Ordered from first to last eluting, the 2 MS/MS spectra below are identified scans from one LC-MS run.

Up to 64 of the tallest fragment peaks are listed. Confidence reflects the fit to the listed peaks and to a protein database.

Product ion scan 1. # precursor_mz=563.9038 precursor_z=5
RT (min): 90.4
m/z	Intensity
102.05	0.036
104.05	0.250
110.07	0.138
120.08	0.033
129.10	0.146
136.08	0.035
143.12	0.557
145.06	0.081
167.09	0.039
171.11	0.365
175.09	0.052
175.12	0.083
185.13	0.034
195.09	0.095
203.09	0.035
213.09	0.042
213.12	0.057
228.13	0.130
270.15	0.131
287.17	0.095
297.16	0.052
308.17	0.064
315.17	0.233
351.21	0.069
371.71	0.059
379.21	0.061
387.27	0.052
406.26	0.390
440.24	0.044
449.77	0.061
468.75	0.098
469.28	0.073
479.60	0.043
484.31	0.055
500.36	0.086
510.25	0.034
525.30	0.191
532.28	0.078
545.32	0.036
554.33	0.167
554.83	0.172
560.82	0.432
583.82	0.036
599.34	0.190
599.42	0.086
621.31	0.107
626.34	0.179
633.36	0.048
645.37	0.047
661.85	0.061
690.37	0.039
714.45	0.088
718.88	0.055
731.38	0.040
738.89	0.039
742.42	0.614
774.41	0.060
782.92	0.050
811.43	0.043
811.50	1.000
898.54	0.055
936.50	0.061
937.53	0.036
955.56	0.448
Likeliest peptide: K[+42.0106]LGLDP[+15.9949]EKINVNGGAMAIGHPLGATGAR (98%)
Mods: acetylation on K1 and oxidation on P6; Measured neutral mass: 2814.483 Da
Annotation: 175.12 (y1+); 532.28 (y6+); 645.37 (y7+); 742.42 (y8+); 371.71 (y8++); 440.24 (y9++); 936.50 (y10+); 468.75 (y10++); 525.30 (y11++); 560.82 (y12++); 626.34 (y13++); 661.85 (y14++); 718.88 (y16++); 171.11 (b3++); 583.82 (b10++); 633.36 (b11++); 479.60 (b13+++); 782.92 (b15++); 738.89 (b14-NH3++); 774.41 (b15-NH3++); 143.12 (a1+); 167.09 (int. GH-CO); 175.09 (int. AM-CO); 185.13 (int. AI); 195.09 (int. GH); 203.09 (int. AM); 228.13 (int. IN); 308.17 (int. IGH); 379.21 (int. AIGH); 102.05 (immonium E); 104.05 (immonium M); 110.07 (immonium H)

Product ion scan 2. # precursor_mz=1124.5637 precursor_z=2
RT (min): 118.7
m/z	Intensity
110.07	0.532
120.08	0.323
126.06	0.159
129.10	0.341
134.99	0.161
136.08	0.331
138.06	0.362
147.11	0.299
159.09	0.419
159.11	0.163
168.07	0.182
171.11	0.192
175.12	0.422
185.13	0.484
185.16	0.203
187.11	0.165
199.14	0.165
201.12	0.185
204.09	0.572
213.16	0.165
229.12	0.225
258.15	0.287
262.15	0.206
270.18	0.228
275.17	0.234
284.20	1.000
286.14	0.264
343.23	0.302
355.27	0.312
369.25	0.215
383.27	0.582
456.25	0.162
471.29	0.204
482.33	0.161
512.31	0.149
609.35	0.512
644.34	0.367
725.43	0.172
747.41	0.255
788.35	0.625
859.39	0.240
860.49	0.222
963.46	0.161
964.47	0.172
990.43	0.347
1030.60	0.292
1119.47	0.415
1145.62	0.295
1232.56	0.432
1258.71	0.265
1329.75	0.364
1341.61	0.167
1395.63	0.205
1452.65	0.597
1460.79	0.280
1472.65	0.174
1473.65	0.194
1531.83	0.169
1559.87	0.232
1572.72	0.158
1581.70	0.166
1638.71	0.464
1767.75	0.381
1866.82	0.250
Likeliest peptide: SVEEASNAMALDGILFEGAPVK (99%)
Mods: none; Measured neutral mass: 2247.113 Da
Annotation: 147.11 (y1+); 343.23 (y3+); 471.29 (y5+); 747.41 (y7+); 860.49 (y8+); 1030.60 (y10+); 1145.62 (y11+); 1258.71 (y12+); 1329.75 (y13+); 1460.79 (y14+); 1531.83 (y15+); 187.11 (b2+); 788.35 (b8+); 990.43 (b10+); 129.10 (y1-H2O+); 159.11 (a2+); 284.20 (int. GIL); 286.14 (int. LDG); 120.08 (immonium F)

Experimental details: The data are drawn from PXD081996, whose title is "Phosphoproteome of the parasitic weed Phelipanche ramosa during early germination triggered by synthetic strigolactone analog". Sample conditions: organism: Phelipanche ramosa; material: seeds. Digested with trypsin. Instrument: Orbitrap Exploris 240; fragmentation: HCD.